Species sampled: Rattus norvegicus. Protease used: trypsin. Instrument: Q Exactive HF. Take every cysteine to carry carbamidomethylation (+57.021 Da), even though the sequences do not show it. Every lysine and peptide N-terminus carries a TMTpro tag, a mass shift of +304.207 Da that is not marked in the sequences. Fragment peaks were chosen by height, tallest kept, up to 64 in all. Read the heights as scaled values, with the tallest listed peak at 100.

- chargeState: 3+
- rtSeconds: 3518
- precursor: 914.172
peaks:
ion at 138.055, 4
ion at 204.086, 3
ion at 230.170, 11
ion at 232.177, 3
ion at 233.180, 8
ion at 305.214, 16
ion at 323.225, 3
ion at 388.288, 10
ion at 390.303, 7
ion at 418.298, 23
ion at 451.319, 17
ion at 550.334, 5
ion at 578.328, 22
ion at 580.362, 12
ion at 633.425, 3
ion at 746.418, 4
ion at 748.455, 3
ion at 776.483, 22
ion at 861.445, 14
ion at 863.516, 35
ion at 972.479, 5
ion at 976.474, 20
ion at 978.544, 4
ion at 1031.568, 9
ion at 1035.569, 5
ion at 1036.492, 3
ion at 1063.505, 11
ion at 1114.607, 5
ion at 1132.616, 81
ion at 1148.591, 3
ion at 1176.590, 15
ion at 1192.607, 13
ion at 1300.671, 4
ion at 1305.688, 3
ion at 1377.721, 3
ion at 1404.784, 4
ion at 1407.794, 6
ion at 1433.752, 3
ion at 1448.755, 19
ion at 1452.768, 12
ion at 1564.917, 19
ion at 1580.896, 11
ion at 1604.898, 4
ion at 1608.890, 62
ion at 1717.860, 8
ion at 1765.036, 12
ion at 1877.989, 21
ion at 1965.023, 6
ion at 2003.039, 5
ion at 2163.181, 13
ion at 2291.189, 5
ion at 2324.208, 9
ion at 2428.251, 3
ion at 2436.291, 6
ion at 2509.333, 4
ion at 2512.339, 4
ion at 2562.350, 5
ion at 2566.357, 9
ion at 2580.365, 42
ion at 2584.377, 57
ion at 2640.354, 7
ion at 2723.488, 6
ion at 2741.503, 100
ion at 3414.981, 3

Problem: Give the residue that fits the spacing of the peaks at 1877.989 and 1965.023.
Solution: The interval measures 87.034 and matches serine (S), residue mass 87.032.

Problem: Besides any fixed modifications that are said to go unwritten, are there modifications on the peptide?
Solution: No, nothing to report.

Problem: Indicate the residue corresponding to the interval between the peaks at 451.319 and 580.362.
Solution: The gap equals 129.043 and corresponds to glutamate (E), which has a residue mass of 129.043.

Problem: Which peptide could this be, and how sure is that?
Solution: LCPADDSIKPGDSPVEK (99%)

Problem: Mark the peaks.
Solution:
| m/z | ion |
|---|---|
| 451.319 | y(1) +K |
| 580.362 | y(2) +E |
| 776.483 | y(4) +PV |
| 863.516 | y(5) +S |
| 978.544 | y(6) +D |
| 1035.569 | y(7) +G |
| 1132.616 | y(8) +P |
| 1564.917 | y(9) +K |
| 1765.036 | y(11) +SI |
| 2163.181 | y(15) |
| 418.298 | b(1) +L |
| 578.328 | b(2) +C |
| 746.418 | b(4) +PA |
| 861.445 | b(5) +D |
| 976.474 | b(6) +D |
| 1063.505 | b(7) +S |
| 1176.590 | b(8) +I |
| 1608.890 | b(9) +K |
| 1877.989 | b(12) +PGD |
| 1965.023 | b(13) +S |
| 1114.607 | y(8)-H2O |
| 390.303 | a(1) |
| 550.334 | a(2) |
| 1148.591 | a(8) |
| 1580.896 | a(9) |
| 633.425 | SIK internal |
| 748.455 | DSIK internal |
| 305.214 | intact tag |